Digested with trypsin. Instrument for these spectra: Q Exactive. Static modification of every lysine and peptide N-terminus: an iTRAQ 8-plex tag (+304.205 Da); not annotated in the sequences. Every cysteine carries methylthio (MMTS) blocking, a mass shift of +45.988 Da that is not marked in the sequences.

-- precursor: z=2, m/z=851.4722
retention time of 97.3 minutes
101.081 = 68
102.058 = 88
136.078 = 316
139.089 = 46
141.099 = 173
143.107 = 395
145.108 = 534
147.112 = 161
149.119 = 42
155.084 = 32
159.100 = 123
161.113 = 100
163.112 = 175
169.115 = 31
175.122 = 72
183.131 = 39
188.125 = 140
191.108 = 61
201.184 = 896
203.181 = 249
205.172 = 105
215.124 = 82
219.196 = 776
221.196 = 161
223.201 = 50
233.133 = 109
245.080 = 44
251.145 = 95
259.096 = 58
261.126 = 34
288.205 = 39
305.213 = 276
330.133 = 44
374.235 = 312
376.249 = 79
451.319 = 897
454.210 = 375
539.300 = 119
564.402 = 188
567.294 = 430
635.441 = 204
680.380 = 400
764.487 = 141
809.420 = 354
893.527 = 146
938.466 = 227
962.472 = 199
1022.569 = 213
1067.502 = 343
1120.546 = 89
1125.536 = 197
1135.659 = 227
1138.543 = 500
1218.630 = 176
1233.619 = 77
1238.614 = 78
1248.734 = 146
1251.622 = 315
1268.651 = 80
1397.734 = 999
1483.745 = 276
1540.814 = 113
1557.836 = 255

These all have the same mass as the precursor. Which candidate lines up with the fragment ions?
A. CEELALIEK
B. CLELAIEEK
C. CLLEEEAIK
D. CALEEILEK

The answer is CLLEEEAIK, option C. Counting the matched b and y ions gives 4 for A, 8 for B, 16 for C and 4 for D.

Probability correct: 99%
Annotated peaks: 305.213 cleaved tag; 374.235 y4-17(2+); 451.319 y1; 454.210 b1; 539.300 a2; 564.402 y2; 567.294 b2; 635.441 y3; 680.380 b3; 764.487 y4; 809.420 b4; 893.527 y5; 938.466 b5; 1022.569 y6; 1067.502 b6; 1120.546 b7-18; 1135.659 y7; 1138.543 b7; 1233.619 b8-18; 1248.734 y8; 1251.622 b8